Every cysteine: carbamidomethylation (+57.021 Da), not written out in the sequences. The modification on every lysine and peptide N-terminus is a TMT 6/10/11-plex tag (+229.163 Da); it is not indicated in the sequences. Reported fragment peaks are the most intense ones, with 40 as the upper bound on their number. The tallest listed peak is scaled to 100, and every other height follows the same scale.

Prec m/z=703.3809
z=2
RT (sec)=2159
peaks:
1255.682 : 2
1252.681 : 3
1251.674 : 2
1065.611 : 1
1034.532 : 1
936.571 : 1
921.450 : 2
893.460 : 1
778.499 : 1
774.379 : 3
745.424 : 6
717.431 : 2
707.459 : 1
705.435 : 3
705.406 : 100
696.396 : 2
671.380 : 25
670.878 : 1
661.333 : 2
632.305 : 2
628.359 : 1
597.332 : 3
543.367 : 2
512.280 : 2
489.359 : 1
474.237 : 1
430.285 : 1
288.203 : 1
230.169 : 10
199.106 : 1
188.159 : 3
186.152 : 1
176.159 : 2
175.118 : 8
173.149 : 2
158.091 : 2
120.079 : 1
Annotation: [(671.38, "precursor-CH4SO++"), (230.17, "cleaved tag"), (175.12, "y1"), (745.42, "b5"), (597.33, "y5-CH4SO"), (661.33, "y5"), (543.37, "b3"), (158.09, "y1-NH3"), (717.43, "a5"), (430.29, "b2"), (288.20, "y2")]
Sequence: SLLSDM(ox)PELR
Reliability: strong
PTMs: oxidation on M6
Molecular formula: C57[13C]4H105N14[15N]O20S
Explained intensity: 30%
Bonds covered: 5 of 9
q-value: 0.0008
Observed mass: 1404.747 Da

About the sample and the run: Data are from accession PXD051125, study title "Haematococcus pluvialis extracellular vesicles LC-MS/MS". Conditions of this sample: organism: Haematococcus pluvialis; material: extracellular vesicles from culture medium; treatment: high light (350 µmol/m2/s) and sodium acetate (45 mM) stress; extract: exosome protein extraction kit, tryptic peptides; method: TMT labelling, HPLC fractionation, LC-MS/MS. The enzyme used for digestion was trypsin.